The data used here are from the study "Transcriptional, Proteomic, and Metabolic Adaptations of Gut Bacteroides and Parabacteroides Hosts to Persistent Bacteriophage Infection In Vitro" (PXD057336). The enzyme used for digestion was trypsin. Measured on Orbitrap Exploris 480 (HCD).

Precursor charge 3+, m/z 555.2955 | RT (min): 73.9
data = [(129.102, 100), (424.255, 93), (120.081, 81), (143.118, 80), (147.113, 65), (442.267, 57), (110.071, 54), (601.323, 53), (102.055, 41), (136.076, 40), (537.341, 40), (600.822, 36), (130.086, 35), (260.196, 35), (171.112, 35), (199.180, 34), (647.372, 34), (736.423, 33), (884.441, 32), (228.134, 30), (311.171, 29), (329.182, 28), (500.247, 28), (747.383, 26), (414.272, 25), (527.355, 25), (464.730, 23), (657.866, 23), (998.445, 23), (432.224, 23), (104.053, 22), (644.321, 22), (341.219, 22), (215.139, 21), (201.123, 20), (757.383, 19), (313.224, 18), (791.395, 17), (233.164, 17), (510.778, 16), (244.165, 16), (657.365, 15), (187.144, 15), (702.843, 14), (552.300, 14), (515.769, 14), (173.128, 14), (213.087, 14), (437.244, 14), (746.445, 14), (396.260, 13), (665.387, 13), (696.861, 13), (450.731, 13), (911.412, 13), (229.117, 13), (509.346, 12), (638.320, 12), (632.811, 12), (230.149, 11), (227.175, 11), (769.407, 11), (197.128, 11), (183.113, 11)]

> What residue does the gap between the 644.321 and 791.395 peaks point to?
The distance between the peaks is 147.074, which fits the residue mass of phenylalanine (F), 147.068.

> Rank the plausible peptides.
GLTKEDFHAIYELK 0.99

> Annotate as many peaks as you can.
129.10 [y1-18] | 120.08 [immonium F] | 143.12 [a2] | 147.11 [y1] | 110.07 [immonium H] | 102.06 [immonium E] | 136.08 [immonium Y] | 130.09 [y1-17] | 260.20 [y2] | 171.11 [b2] | 647.37 [y5-18] | 736.42 [y6] | 500.25 [b9^2] | 747.38 [y12^2] | 464.73 [b8^2] | 644.32 [b6] | 215.14 [LT internal] | 791.40 [b7] | 510.78 [y8^2] | 244.17 [a3] | 187.14 [LT-28 internal] | 702.84 [b12^2] | 552.30 [y4] | 437.24 [y7^2] | 665.39 [y5] | 696.86 [y11^2] | 638.32 [b11^2] | 632.81 [y10^2] | 230.15 [TK internal] | 197.13 [LT-18 internal]